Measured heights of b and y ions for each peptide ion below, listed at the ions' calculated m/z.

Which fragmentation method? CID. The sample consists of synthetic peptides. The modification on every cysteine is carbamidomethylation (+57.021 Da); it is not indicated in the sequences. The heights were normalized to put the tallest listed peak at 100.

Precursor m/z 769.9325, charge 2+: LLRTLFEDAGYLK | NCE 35
260.197 / 6 (y2); 333.676 / 1 (y6++); 383.277 / 9 (b3);
398.198 / 3 (y7++); 423.260 / 7 (y3); 437.263 / 1 (b7++);
480.282 / 8 (y4); 484.324 / 4 (b4); 528.274 / 1 (y9++);
530.295 / 7 (b9++); 551.319 / 86 (y5); 558.806 / 4 (b10++);
578.798 / 3 (y10++); 597.408 / 6 (b5); 640.338 / 10 (b11++);
666.346 / 13 (y6); 696.880 / 10 (b12++); 713.390 / 4 (y12++);
744.477 / 15 (b6); 795.388 / 7 (y7); 873.519 / 14 (b7);
942.457 / 5 (y8); 988.546 / 100 (b8); 1055.541 / 8 (y9);
1059.583 / 8 (b9); 1116.605 / 29 (b10); 1156.589 / 12 (y10);
1279.668 / 41 (b11); 1312.690 / 3 (y11); 1392.752 / 32 (b12)

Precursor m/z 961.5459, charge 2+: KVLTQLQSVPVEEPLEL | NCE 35
341.255 / 1 (b3); 374.229 / 1 (y3); 442.302 / 1 (b4);
471.281 / 15 (y4); 499.306 / 1 (b9++); 547.832 / 1 (b10++);
570.361 / 1 (b5); 597.366 / 1 (b11++); 600.324 / 3 (y5);
661.888 / 1 (b12++); 683.445 / 4 (b6); 726.409 / 1 (b13++);
729.367 / 3 (y6); 774.935 / 1 (b14++); 811.504 / 7 (b7);
828.435 / 1 (y7); 831.477 / 1 (b15++); 895.999 / 11 (b16++);
898.536 / 5 (b8); 925.488 / 100 (y8); 997.604 / 99 (b9);
1024.556 / 5 (y9); 1094.657 / 1 (b10); 1111.588 / 5 (y10);
1193.725 / 9 (b11); 1239.647 / 3 (y11); 1322.768 / 9 (b12);
1352.731 / 2 (y12); 1451.810 / 24 (b13); 1480.789 / 1 (y13);
1548.863 / 1 (b14); 1581.837 / 1 (y14); 1661.947 / 1 (b15);
1694.921 / 1 (y15); 1793.990 / 1 (y16)

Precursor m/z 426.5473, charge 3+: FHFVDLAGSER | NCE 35
143.071 / 1 (b2++); 175.119 / 13 (y1); 196.100 / 1 (y3++);
224.611 / 2 (y4++); 260.130 / 10 (y5++); 266.139 / 1 (b4++);
285.135 / 3 (b2); 304.162 / 4 (y2); 316.672 / 7 (y6++);
323.653 / 7 (b5++); 374.185 / 3 (y7++); 380.195 / 60 (b6++);
391.194 / 16 (y3); 415.713 / 100 (b7++); 423.719 / 1 (y8++);
432.203 / 2 (b3); 444.224 / 4 (b8++); 448.215 / 100 (y4);
497.254 / 3 (y9++); 519.252 / 28 (y5); 531.271 / 5 (b4);
552.261 / 2 (b10++); 565.783 / 3 (y10++); 632.336 / 1 (y6);
646.298 / 18 (b5); 747.363 / 1 (y7); 759.382 / 37 (b6);
830.420 / 4 (b7); 887.441 / 1 (b8)

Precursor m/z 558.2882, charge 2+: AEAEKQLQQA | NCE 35
201.087 / 22 (b2); 218.114 / 18 (y2); 265.134 / 1 (b5++);
272.124 / 5 (b3); 329.164 / 12 (b6++); 346.172 / 13 (y3);
358.208 / 1 (y6++); 385.706 / 1 (b7++); 401.167 / 12 (b4);
422.730 / 1 (y7++); 449.735 / 15 (b8++); 458.248 / 24 (y8++);
459.256 / 10 (y4); 513.764 / 100 (b9++); 522.770 / 3 (y9++);
529.262 / 7 (b5); 587.315 / 7 (y5); 657.320 / 10 (b6);
715.410 / 14 (y6); 770.404 / 38 (b7); 844.452 / 6 (y7);
898.463 / 74 (b8); 915.489 / 20 (y8); 1026.521 / 1 (b9);
1044.532 / 1 (y9)

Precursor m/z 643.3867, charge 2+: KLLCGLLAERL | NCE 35
242.186 / 5 (b2); 286.665 / 1 (b5++); 288.203 / 11 (y2);
301.187 / 1 (y5++); 343.207 / 1 (b6++); 355.270 / 8 (b3);
386.240 / 1 (y7++); 399.749 / 1 (b7++); 417.246 / 9 (y3);
435.267 / 1 (b8++); 466.255 / 3 (y8++); 488.283 / 30 (y4);
515.301 / 7 (b4); 522.797 / 14 (y9++); 572.323 / 4 (b5);
577.839 / 100 (b10++); 579.339 / 8 (y10++); 601.367 / 29 (y5);
685.407 / 11 (b6); 714.451 / 7 (y6); 771.472 / 44 (y7);
798.491 / 13 (b7); 869.528 / 7 (b8); 931.503 / 63 (y8);
998.570 / 7 (b9); 1044.587 / 65 (y9); 1154.671 / 1 (b10);
1157.671 / 36 (y10)

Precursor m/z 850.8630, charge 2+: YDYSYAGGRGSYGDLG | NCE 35
279.098 / 2 (b2); 304.150 / 1 (y3); 361.172 / 3 (y4);
441.209 / 1 (y9++); 442.161 / 3 (b3); 505.239 / 2 (y11++);
517.222 / 2 (b9++); 524.235 / 7 (y5); 529.193 / 5 (b4);
586.770 / 1 (y12++); 589.249 / 2 (b11++); 611.267 / 5 (y6);
630.286 / 3 (y13++); 668.289 / 6 (y7); 670.781 / 2 (b12++);
692.256 / 6 (b5); 699.291 / 3 (b13++); 711.818 / 14 (y14++);
756.805 / 33 (b14++); 763.293 / 15 (b6); 769.331 / 4 (y15++);
813.347 / 100 (b15++); 820.315 / 8 (b7); 824.390 / 9 (y8);
877.336 / 2 (b8); 881.411 / 9 (y9); 938.433 / 36 (y10);
1009.470 / 32 (y11); 1033.437 / 15 (b9); 1090.459 / 6 (b10);
1172.533 / 9 (y12); 1177.491 / 13 (b11); 1259.565 / 9 (y13);
1340.554 / 18 (b12); 1397.576 / 4 (b13); 1422.628 / 1 (y14);
1512.603 / 5 (b14)

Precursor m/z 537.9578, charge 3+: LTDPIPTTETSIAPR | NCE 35
172.108 / 1 (y3++); 175.119 / 5 (y1); 215.139 / 100 (b2);
272.166 / 21 (y5++); 272.172 / 21 (y2); 322.690 / 5 (y6++);
330.166 / 70 (b3); 343.209 / 64 (y3); 387.211 / 5 (y7++);
427.219 / 9 (b4); 456.293 / 51 (y4); 488.259 / 49 (y9++);
540.303 / 37 (b5); 543.325 / 11 (y5); 593.327 / 1 (y11++);
637.356 / 5 (b6); 641.854 / 22 (y12++); 644.373 / 15 (y6);
699.367 / 37 (y13++); 738.403 / 6 (b7); 749.891 / 23 (y14++);
773.415 / 4 (y7); 839.451 / 4 (b8); 874.463 / 6 (y8);
968.494 / 2 (b9); 975.511 / 7 (y9); 1069.541 / 1 (b10);
1072.563 / 1 (y10); 1156.573 / 2 (b11)

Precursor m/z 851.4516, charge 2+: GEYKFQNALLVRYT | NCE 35
283.129 / 1 (y2); 350.135 / 3 (b3); 439.230 / 45 (y3);
478.230 / 3 (b4); 526.264 / 1 (b9++); 538.298 / 28 (y4);
539.306 / 4 (y9++); 582.806 / 1 (b10++); 625.298 / 14 (b5);
632.340 / 1 (b11++); 651.382 / 38 (y5); 676.888 / 26 (y11++);
710.391 / 44 (b12++); 753.357 / 9 (b6); 758.420 / 100 (y12++);
764.466 / 20 (y6); 791.922 / 42 (b13++); 835.504 / 17 (y7);
867.400 / 4 (b7); 938.437 / 7 (b8); 949.547 / 27 (y8);
1051.521 / 12 (b9); 1077.605 / 46 (y9); 1164.605 / 15 (b10);
1224.674 / 64 (y10); 1263.673 / 39 (b11); 1352.769 / 3 (y11);
1419.774 / 1 (b12); 1515.832 / 1 (y12)